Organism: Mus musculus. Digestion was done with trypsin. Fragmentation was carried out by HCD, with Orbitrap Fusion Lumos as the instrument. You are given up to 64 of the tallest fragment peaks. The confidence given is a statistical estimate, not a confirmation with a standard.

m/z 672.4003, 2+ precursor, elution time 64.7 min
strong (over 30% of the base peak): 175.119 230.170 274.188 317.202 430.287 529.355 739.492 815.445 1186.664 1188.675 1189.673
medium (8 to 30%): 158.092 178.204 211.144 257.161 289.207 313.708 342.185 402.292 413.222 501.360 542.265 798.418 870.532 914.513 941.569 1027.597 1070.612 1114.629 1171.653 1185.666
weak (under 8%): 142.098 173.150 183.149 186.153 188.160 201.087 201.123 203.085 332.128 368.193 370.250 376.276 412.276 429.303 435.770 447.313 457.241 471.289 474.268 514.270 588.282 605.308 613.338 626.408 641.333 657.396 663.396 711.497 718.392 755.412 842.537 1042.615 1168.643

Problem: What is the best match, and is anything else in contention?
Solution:
  [+229.1629]-SLVPLMAEVR (high, 99%)

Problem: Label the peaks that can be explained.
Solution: 158.09: y1-NH3 | 175.12: y1 | 183.15: int PL-CO | 201.09: int AE | 203.09: int MA | 211.14: int PL | 230.17: cleaved tag | 257.16: y2-NH3 | 274.19: y2 | 289.21: a1 | 317.20: b1 | 332.13: int MAE | 342.19: int PLM | 402.29: a2 | 412.28: b2-H2O | 413.22: int PLMA | 430.29: b2 | 457.24: y4-NH3 | 474.27: y4 | 501.36: a3 | 529.36: b3 | 542.27: int PLMAE | 588.28: y5-NH3 | 605.31: y5 | 626.41: b4 | 641.33: int PLMAEV | 663.40: prec-H2O++ | 711.50: a5 | 718.39: y6 | 739.49: b5 | 798.42: y7-NH3 | 815.45: y7 | 842.54: a6 | 870.53: b6 | 914.51: y8 | 941.57: b7 | 1027.60: y9 | 1042.62: a8 | 1070.61: b8

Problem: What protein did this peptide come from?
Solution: Guanidino acid hydrolase, mitochondrial (Agmat, A2AS89), residues 260 to 269.

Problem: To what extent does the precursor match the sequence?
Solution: The calculated m/z is 672.3996, so the error is +1.1 ppm.

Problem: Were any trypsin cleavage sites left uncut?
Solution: None were missed.